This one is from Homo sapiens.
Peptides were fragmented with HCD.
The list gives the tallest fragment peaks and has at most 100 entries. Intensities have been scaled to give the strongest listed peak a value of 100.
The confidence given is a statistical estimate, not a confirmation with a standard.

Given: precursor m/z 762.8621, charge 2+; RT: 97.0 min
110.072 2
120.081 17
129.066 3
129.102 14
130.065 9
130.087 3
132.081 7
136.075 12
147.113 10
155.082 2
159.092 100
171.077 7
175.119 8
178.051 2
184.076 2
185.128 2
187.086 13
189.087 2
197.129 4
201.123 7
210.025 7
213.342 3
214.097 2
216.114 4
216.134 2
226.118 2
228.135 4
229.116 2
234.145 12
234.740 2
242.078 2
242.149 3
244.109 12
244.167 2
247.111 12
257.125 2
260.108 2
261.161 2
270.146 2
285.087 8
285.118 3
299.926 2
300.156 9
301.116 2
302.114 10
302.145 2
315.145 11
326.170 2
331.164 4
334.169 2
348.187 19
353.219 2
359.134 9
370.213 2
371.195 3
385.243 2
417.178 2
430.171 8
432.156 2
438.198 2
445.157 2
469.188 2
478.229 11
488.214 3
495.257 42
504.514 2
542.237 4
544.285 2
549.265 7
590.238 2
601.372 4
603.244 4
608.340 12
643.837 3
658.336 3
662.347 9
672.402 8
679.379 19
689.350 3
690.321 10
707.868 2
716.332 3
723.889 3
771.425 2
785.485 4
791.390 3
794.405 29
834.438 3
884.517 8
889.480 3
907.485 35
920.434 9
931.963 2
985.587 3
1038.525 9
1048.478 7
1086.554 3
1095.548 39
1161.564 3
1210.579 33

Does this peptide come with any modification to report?
No, there is none to report.

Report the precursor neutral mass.
1523.710 Da, from (m/z − 1.00728) × 2.

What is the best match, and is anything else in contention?
AGWDGMLDAIFNSK
Confidence in the match: near certain

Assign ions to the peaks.
y(1): 147.113
y(2): 234.145
y(3): 348.187
y(4): 495.257
y(5): 608.340
y(6): 679.379
y(7): 794.405
y(8): 907.485
y(9): 1038.525
y(10): 1095.548
y(11): 1210.579
b(2): 129.066
b(3): 315.145
b(4): 430.171
y(1)-H2O: 129.102
y(1)-NH3: 130.087
y(2)-H2O: 216.134
y(3)-NH3: 331.164
y(4)-NH3: 478.229
y(6)-NH3: 662.347
y(8)-H2O: 889.480
y(12)-NH3(2+): 690.321
b(5)-H2O: 469.188
int. AI: 185.128
int. LD-CO: 201.123
int. GW-CO: 216.114
int. LD: 229.116
int. GW: 244.109
int. IF: 261.161
int. LDA: 300.156
int. WD: 302.114
int. GWD: 359.134
int. DGML: 417.178
imm(F): 120.081
imm(W): 159.092

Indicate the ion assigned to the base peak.
The signal at m/z 159.092 is annotated imm(W): the immonium ion of tryptophan.

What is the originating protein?
Sodium channel protein type 7 subunit alpha (SCN7A, Q01118), residues 1434 to 1447.

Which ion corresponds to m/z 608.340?
The m/z 608.340 peak is y(5), meaning the last 5 residues (IFNSK), charge 1+.